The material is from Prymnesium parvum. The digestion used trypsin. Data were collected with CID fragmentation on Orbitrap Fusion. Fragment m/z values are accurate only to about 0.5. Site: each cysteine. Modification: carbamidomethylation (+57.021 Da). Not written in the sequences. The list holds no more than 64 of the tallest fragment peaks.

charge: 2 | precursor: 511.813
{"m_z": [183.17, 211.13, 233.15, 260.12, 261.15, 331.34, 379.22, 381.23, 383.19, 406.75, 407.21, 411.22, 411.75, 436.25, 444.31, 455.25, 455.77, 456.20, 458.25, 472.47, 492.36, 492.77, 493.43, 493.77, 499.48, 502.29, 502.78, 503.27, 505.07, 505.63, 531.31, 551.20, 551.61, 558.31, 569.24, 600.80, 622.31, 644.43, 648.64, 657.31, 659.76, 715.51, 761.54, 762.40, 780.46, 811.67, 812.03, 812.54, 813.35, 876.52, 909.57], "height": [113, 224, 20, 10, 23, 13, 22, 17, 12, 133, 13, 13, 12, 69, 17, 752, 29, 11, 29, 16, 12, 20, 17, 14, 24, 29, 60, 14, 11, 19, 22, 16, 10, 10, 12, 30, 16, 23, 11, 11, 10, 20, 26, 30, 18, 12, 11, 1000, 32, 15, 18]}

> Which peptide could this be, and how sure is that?
IPPALAEALK
Confidence: very high

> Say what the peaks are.
y8 = 812.54, y9^2+ = 455.25, b2 = 211.13, y8^2+ = 406.75, a2 = 183.17, p-H2O^2+ = 502.78, y8 iso1 = 813.35, y6 = 644.43, b4 = 379.22, y5 = 531.31, y7 = 715.51

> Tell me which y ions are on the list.
y5, y6, y7, y8 and y9.

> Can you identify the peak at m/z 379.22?
Identity of m/z 379.22: b4 - the first 4 residues (IPPA), charge 1+.

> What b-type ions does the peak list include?
b2 and b4.

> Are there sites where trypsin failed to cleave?
Missed sites: 0.